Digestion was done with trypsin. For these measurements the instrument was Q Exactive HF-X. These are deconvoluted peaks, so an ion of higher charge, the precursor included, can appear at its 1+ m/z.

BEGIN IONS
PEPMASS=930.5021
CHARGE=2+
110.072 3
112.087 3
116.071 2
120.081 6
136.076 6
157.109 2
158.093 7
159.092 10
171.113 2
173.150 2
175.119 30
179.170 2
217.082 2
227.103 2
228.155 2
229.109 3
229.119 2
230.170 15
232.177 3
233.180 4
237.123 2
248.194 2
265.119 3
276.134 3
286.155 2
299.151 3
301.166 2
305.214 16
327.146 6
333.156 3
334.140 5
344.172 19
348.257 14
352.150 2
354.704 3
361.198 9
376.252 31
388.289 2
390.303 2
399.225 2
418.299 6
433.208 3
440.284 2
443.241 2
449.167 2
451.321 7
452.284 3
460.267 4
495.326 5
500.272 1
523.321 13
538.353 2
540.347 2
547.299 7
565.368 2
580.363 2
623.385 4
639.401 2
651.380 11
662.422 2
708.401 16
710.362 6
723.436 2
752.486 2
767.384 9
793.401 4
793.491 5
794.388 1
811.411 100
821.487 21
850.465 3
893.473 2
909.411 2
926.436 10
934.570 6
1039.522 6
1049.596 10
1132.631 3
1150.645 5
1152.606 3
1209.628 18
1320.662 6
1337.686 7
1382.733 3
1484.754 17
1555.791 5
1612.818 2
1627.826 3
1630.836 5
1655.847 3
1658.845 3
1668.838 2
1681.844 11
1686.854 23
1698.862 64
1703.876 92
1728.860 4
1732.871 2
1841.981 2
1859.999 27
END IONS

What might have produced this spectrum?
[+304.2071]-AFQGLLDTYSVWR
Certainty: 99%

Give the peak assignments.
y1 = 175.12 | y2 = 361.20 | y3 = 460.27 | y4 = 547.30 | y5 = 710.36 | y6 = 811.41 | y7 = 926.44 | y8 = 1039.52 | y9 = 1152.61 | y10 = 1209.63 | y11 = 1337.69 | y12 = 1484.75 | b1 = 376.25 | b2 = 523.32 | b3 = 651.38 | b4 = 708.40 | b5 = 821.49 | b6 = 934.57 | b7 = 1049.60 | b8 = 1150.65 | y1-18 = 157.11 | y1-17 = 158.09 | y2-17 = 344.17 | y3-17 = 443.24 | y6-18 = 793.40 | y6-17 = 794.39 | y7-17 = 909.41 | y11-17 = 1320.66 | b8-18 = 1132.63 | b10-18 = 1382.73 | a1 = 348.26 | a2 = 495.33 | a3 = 623.39 | a5 = 793.49 | p = 1860.00 | internal GL = 171.11 | internal DT = 217.08 | internal LD = 229.12 | internal TY-28 = 237.12 | internal TY = 265.12 | internal FQ = 276.13 | internal VW = 286.16 | internal FQG = 333.16 | internal TYS-18 = 334.14 | internal TYS = 352.15 | internal GLLD = 399.23 | Imm-R-17 = 112.09 | Imm-F = 120.08 | Imm-Y = 136.08 | Imm-W = 159.09 | tag ion = 305.21

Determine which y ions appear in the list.
y1, y2, y3, y4, y5, y6, y7, y8, y9, y10, y11 and y12.

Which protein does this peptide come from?
Nicotinate phosphoribosyltransferase (NAPRT, Q6XQN6), residues 282 to 294.

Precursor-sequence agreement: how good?
Calculation gives m/z 930.5024, hence an error of -0.3 ppm.